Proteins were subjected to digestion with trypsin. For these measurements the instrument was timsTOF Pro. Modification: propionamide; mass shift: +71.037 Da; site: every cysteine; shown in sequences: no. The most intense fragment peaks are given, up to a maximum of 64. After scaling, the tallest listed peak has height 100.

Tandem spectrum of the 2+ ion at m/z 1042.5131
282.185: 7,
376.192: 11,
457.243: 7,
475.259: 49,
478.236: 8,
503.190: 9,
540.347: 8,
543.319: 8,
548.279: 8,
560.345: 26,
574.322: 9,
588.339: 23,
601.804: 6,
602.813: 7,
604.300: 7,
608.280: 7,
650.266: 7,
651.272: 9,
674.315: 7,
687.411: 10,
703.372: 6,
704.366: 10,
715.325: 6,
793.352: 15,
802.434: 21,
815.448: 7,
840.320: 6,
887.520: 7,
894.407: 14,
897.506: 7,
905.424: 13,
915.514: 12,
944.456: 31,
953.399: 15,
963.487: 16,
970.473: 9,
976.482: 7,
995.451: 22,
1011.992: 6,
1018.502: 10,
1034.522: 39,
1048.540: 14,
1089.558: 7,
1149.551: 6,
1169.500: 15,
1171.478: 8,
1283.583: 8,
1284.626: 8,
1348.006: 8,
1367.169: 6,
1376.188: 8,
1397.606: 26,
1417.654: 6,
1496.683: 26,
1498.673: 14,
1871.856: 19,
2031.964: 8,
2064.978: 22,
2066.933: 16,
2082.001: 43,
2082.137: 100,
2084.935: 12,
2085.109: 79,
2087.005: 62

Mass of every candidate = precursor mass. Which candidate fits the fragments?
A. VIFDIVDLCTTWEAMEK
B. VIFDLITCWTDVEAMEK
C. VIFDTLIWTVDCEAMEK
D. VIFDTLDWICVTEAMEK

Chosen: A (VIFDIVDLCTTWEAMEK).

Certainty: firm
Fragment matches:
475.26  b4
1496.68  y12
560.35  a5
1397.61  y11
588.34  b5
995.45  y8
802.43  b7
1871.86  y15
1169.50  y9
793.35  y6
894.41  y7
915.51  b8
687.41  b6
478.24  y4
1089.56  b9
897.51  b8-H2O
457.24  b4-H2O
887.52  a8